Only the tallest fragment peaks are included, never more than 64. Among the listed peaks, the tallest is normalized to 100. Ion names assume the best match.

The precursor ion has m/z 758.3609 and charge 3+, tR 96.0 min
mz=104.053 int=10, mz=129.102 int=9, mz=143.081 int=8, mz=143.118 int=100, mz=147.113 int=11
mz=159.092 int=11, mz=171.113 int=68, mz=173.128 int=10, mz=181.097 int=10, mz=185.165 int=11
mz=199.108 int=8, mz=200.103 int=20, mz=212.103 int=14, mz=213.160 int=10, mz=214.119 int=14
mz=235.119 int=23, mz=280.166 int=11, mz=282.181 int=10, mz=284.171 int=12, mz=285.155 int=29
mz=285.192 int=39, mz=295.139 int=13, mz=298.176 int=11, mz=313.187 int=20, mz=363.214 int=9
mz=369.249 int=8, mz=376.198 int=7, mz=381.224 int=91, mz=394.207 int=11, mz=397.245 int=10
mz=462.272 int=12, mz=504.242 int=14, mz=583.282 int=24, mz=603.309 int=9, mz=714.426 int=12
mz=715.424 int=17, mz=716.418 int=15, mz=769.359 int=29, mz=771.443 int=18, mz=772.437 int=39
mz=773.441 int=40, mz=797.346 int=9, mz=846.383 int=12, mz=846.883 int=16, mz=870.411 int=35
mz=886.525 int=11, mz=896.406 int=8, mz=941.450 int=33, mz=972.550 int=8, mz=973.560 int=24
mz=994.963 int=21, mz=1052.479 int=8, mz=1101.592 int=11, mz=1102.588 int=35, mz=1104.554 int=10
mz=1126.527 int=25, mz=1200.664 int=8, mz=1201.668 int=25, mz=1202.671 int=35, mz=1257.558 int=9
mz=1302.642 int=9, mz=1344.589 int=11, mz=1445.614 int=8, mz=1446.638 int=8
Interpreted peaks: 147.113: y1 +K; 284.171: y2 +H; 381.224: y3 +P; 583.282: y5 +SD; 769.359: y6 +W; 870.411: y7 +T; 941.450: y8 +A; 1126.527: y10 +GQ; 1257.558: y11 +M; 1344.589: y12 +S; 846.383: y15^2+ +VM[Oxidation]T; 994.963: y18^2+ +PTV; 171.113: b2 +AV; 285.155: b3 +N; 129.102: y1-H2O; 363.214: y3-H2O; 1052.479: y9-NH3; 143.118: a2; 181.097: internal PT-H2O; 199.108: internal PT; 200.103: internal QA; 212.103: internal NP; 214.119: internal VN; 235.119: internal PH; 280.166: internal PTV-H2O; 298.176: internal PTV; 397.245: internal PTVV; 104.053: imm M; 159.092: imm W; 846.883: y15^2+ isotope
Best hit: AVNPTVVM[Oxidation]TSMGQATWSDPHK
Conf.: confident
Modifications: oxidation on M8; Theoretical neutral mass: 2272.0616 Da; Matched intensity: 57%; Bonds covered: 13 of 20; Organism: Homo sapiens; Precursor neutral mass: 2272.061 Da; Stretches of unproven order: A1-V2, P4-V6, V7-T9, G12-Q13, S17-D18

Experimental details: Origin (species): Homo sapiens. Recorded for this sample: method: Q Exactive, LC-MS/MS. The spectra were recorded with HCD fragmentation.